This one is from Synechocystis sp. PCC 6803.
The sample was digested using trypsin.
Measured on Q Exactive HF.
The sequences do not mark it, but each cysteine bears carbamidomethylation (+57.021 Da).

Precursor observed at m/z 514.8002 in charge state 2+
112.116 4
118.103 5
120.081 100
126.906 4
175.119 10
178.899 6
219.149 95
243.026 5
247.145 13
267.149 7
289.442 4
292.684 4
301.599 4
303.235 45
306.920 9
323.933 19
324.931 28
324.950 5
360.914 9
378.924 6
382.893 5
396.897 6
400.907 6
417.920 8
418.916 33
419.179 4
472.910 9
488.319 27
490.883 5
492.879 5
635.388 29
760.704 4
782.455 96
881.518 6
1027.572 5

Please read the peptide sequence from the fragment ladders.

Converting the precursor at m/z 514.8002 (2+) to neutral mass gives 1027.586 Da.

We read the y series from the C-terminus, starting from water plus a proton (19.018):
y1 175.119: +156.101 = R
y ion 488.319: +313.200 = an unresolved gap
y ion 635.388: +147.069 = F
y ion 782.455: +147.067 = F
y ion 881.518: +99.063 = V
Mass difference, last y ion to MH+: 147.08 = F

These singly charged ions give only part of the sequence: FVFF(313.200 Da)R.

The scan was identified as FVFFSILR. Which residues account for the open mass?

- SIL: calculated 313.200, observed 313.200
Its calculated mass is 1027.585 Da, and the precursor gives 1027.586.

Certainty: 0.99
Fragment matches: 120.081 (Imm-F), 175.119 (y1), 219.149 (a2), 247.145 (b2), 488.319 (y4), 635.388 (y5), 782.455 (y6), 881.518 (y7)